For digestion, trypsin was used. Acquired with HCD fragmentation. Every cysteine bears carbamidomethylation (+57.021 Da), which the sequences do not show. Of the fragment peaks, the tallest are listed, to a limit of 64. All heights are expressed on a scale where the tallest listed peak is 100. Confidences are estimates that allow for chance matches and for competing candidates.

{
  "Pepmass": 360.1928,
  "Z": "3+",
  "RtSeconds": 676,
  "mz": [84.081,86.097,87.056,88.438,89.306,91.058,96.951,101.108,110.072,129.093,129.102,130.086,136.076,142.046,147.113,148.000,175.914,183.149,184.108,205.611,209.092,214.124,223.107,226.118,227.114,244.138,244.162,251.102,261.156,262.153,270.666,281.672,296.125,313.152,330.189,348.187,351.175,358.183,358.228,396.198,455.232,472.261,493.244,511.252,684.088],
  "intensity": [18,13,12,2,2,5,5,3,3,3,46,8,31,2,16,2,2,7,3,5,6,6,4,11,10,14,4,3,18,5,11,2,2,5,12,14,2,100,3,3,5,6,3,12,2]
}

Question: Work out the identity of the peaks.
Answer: 147.113 [y1] | 261.156 [y2] | 348.187 [y3] | 511.252 [y4] | 244.138 [b2] | 358.183 [b3] | 455.232 [b4] | 129.102 [y1-H2O] | 130.086 [y1-NH3] | 493.244 [y4-H2O] | 227.114 [b2-NH3] | 330.189 [a3] | 223.107 [YS-CO internal] | 251.102 [YS internal] | 84.081 [K-NH3 immonium] | 86.097 [L/I immonium] | 87.056 [N immonium] | 101.108 [K immonium] | 136.076 [Y immonium]

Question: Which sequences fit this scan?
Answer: SRNPIYSNK, secure, 99%

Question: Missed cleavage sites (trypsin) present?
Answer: It contains 1, located after R2.

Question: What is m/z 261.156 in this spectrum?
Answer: It is y2 at m/z 261.156: the last 2 residues (NK), charge 1+.

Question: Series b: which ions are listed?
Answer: b2, b3 and b4.